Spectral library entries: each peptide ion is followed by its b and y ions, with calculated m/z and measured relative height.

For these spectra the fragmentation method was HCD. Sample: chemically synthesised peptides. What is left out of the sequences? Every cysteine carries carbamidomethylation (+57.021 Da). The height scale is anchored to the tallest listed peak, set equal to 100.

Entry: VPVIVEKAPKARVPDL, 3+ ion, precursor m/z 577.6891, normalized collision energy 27
> 132.1019 2 [y1]
> 197.1284 43 [b2]
> 296.1969 12 [b3]
> 344.1816 3 [y3]
> 399.7452 1 [y7^2]
> 409.2809 8 [b4]
> 418.7657 1 [b8^2]
> 448.2716 15 [y8^2]
> 483.7902 10 [y9^2]
> 508.3493 2 [b5]
> 547.8376 15 [y10^2]
> 599.3511 1 [y5]
> 612.3589 13 [y11^2]
> 637.3920 3 [b6]
> 644.9086 3 [b12^2]
> 661.8932 46 [y12^2]
> 670.3882 4 [y6]
> 718.4352 100 [y13^2]
> 765.4869 2 [b7]
> 767.9694 85 [y14^2]
> 798.4832 2 [y7]
> 816.4958 49 [y15^2]
> 836.5240 2 [b8]
> 895.5359 14 [y8]
> 966.5731 5 [y9]
> 1094.6681 1 [y10]

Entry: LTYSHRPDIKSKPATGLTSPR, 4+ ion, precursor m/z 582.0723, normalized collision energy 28
> 215.1390 23 [b2]
> 272.1717 2 [y2]
> 359.2037 4 [y3]
> 366.2060 2 [y7^2]
> 379.7008 2 [b6^2]
> 450.2509 11 [y9^2]
> 452.6050 17 [y13^3]
> 460.2514 14 [y4]
> 485.7407 6 [b8^2]
> 508.6158 2 [b13^3]
> 532.2949 5 [b14^3]
> 557.8144 3 [y11^2]
> 575.3320 7 [y16^3]
> 584.9846 6 [b16^3]
> 621.0182 14 [y17^3]
> 622.6793 9 [b17^3]
> 630.3569 14 [y6]
> 650.0289 39 [y18^3]
> 678.4039 9 [y13^2]
> 704.3834 100 [y19^3]
> 713.8937 6 [b12^2]
> 731.4046 8 [y7]
> 738.0659 45 [y20^3]
> 797.9387 2 [b14^2]
> 899.4945 11 [y9]
> 970.4741 5 [b8]

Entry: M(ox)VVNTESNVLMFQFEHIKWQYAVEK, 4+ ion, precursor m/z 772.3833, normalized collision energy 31
> 147.1128 23 [y1]
> 247.1111 39 [b2]
> 276.1554 10 [y2]
> 346.1795 36 [b3]
> 375.2238 10 [y3]
> 446.2609 12 [y4]
> 460.2224 7 [b4]
> 561.2701 11 [b5]
> 609.3243 15 [y5]
> 651.3537 9 [y10^2]
> 690.3127 14 [b6]
> 699.6924 8 [y16^3]
> 715.8750 11 [y11^2]
> 737.3828 8 [y6]
> 789.4092 28 [y12^2]
> 853.4385 28 [y13^2]
> 891.3876 36 [b8]
> 923.4622 20 [y7]
> 926.9727 76 [y14^2]
> 990.4561 27 [b9]
> 992.4929 96 [y15^2]
> 1049.0349 100 [y16^2]
> 1051.5571 20 [y8]
> 1098.5692 11 [y17^2]
> 1199.1067 14 [y19^2]

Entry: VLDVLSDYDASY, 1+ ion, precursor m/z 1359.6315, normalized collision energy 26
> 213.1598 11 [b2]
> 269.1132 4 [y2]
> 328.1867 84 [b3]
> 340.1503 3 [y3]
> 427.2551 100 [b4]
> 455.1772 5 [y4]
> 540.3392 94 [b5]
> 618.2406 11 [y5]
> 627.3712 34 [b6]
> 733.2675 5 [y6]
> 742.3981 78 [b7]
> 820.2996 37 [y7]
> 905.4615 73 [b8]
> 933.3836 36 [y8]
> 1020.4884 98 [b9]
> 1032.4520 8 [y9]
> 1091.5255 81 [b10]
> 1147.4790 4 [y10]
> 1178.5576 44 [b11]

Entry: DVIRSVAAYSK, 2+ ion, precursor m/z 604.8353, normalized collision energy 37
> 147.1128 43 [y1]
> 215.1026 8 [b2]
> 234.1448 63 [y2]
> 328.1867 2 [b3]
> 335.6978 3 [b6^2]
> 371.2163 5 [b7^2]
> 397.2082 13 [y3]
> 406.7349 2 [b8^2]
> 468.2453 6 [y4]
> 484.2878 7 [b4]
> 539.2824 3 [y5]
> 547.3218 4 [y10^2]
> 571.3198 6 [b5]
> 638.3508 1 [y6]
> 670.3882 12 [b6]
> 725.3828 4 [y7]
> 741.4254 40 [b7]
> 812.4625 100 [b8]
> 881.4839 2 [y8]
> 975.5258 35 [b9]
> 994.5680 3 [y9]
> 1062.5579 11 [b10]

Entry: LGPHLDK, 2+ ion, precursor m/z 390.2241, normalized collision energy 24
> 147.1128 24 [y1]
> 171.1128 26 [b2]
> 256.6450 5 [y4^2]
> 262.1397 6 [y2]
> 305.1714 100 [y5^2]
> 317.1714 4 [b6^2]
> 333.6821 55 [y6^2]
> 375.2238 12 [y3]
> 405.2245 10 [b4]
> 512.2827 15 [y4]
> 518.3085 8 [b5]
> 609.3355 50 [y5]
> 633.3355 23 [b6]
> 666.3569 77 [y6]